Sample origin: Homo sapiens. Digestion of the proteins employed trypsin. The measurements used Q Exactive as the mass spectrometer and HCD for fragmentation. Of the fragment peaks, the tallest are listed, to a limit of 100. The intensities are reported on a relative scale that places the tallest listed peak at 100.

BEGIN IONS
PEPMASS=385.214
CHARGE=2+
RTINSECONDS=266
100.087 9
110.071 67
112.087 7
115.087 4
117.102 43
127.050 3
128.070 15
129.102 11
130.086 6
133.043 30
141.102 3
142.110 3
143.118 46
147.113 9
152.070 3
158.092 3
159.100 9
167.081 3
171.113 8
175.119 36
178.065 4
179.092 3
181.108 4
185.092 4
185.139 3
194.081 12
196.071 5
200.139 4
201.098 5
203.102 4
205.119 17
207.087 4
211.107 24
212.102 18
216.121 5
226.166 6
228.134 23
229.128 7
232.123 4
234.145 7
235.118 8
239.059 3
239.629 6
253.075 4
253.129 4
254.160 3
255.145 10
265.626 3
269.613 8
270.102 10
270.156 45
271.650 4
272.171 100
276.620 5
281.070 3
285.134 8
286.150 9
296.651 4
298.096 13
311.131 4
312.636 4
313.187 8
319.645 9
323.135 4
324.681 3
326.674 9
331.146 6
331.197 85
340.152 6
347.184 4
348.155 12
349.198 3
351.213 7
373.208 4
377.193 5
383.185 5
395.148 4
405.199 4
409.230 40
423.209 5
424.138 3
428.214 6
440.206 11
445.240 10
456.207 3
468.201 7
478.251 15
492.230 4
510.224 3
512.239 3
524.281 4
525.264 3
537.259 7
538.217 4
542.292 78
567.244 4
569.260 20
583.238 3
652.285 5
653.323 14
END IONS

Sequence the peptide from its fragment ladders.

Neutral precursor mass: 768.413 Da, from m/z 385.214 at charge 2+.

y series, read from the C-terminus, starting from water plus a proton (19.018):
y1 147.113: +128.095 = K
y2 234.145: +87.032 = S
y3 331.197: +97.052 = P
y4 445.240: +114.043 = N
y5 542.292: +97.052 = P
How far from the last y ion to MH+? 227.13 = perhaps A + R, or L/I + N, or Q + V (order unknown)

Sequence with mass gaps: <227.13>PNPSK.

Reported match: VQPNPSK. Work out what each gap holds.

- VQ: calculated 227.127, observed 227.13
Whole peptide: calculated 768.413 Da, measured 768.413.

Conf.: high, 98%
Peak annotations: 331.20 is y3, 542.29 is y5, 211.11 is b2-NH3, 228.13 is b2, 653.32 is y6-NH3, 129.10 is y1-H2O, 445.24 is y4, 326.67 is y6-H2O 2+, 147.11 is y1, 313.19 is y3-H2O, 234.15 is y2, 130.09 is y1-NH3, 428.21 is y4-NH3, 524.28 is y5-H2O, 271.65 is y5 2+, 200.14 is a2, 525.26 is y5-NH3